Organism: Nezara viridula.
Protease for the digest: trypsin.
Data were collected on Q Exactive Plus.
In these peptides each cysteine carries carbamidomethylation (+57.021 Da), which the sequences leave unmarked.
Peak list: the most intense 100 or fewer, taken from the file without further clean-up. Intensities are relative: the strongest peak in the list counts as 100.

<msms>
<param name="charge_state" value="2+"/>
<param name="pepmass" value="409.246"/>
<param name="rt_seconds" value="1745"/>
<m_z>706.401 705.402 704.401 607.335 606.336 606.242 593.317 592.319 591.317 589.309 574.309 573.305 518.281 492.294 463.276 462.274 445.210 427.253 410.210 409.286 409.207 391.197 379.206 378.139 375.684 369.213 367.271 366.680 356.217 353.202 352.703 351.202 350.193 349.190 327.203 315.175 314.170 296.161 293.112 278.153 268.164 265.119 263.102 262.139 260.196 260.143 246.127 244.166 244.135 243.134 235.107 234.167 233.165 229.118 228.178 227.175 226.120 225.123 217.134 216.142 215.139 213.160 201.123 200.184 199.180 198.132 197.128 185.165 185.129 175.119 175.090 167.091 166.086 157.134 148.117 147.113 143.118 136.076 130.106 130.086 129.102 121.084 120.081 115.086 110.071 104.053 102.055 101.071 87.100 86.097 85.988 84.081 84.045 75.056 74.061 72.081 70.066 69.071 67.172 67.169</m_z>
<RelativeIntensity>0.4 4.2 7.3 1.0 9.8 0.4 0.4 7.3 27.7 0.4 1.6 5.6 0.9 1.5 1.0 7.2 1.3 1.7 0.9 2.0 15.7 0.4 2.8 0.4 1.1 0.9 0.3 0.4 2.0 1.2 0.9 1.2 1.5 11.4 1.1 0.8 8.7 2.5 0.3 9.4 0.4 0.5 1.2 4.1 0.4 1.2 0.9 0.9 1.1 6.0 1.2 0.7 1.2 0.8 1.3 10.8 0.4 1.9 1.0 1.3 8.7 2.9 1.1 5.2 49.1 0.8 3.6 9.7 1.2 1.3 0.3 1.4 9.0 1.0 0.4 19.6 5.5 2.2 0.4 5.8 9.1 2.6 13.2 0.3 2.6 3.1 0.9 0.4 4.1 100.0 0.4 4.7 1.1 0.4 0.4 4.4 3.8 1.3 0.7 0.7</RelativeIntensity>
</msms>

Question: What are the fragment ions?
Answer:
y1 +K: 147.113
y2 +M: 278.153
y3 +A: 349.190
y4 +I: 462.274
y5 +E: 591.317
y5(2+): 296.161
y6 +I: 704.401
y6(2+): 352.703
b2 +LI: 227.175
b3 +E: 356.217
y1-H2O: 129.102
y1-NH3: 130.086
y2-H2O: 260.143
y5-H2O: 573.305
a2: 199.180
int. IA-CO: 157.134
int. IA: 185.129
int. IE-CO: 215.139
int. IE-H2O: 225.123
int. IE: 243.134
int. EIA: 314.170
int. IEIA: 427.253
int. EIAM: 445.210
imm. E-H2O: 84.045
imm. K-NH3: 84.081
imm. L/I: 86.097
imm. E: 102.055
imm. M: 104.053
imm. L/I 13C: 87.100
y1-H2O 13C: 130.106
y1 13C: 148.117
a2 13C: 200.184
int. IE-CO 13C: 216.142
b2 13C: 228.178
int. IE 13C: 244.135
int. EIA 13C: 315.175
y3 13C: 350.193
y4 13C: 463.276
y5-H2O 13C: 574.309
y5 13C: 592.319
y6 13C: 705.402
y6 13C2: 706.401

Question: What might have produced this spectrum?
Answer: LIEIAMK (99%)

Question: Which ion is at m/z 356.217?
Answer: m/z 356.217: b3, the first 3 residues (LIE), charge 1+.

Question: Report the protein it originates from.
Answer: UMP/CMP kinase (NEZAVI_LOCUS4134, A0A9P0H141), residues 77 to 83; the same sequence is also encoded elsewhere (other genes: 1).

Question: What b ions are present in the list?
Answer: b2 and b3.

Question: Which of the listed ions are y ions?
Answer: y1, y2, y3, y4, y5 and y6.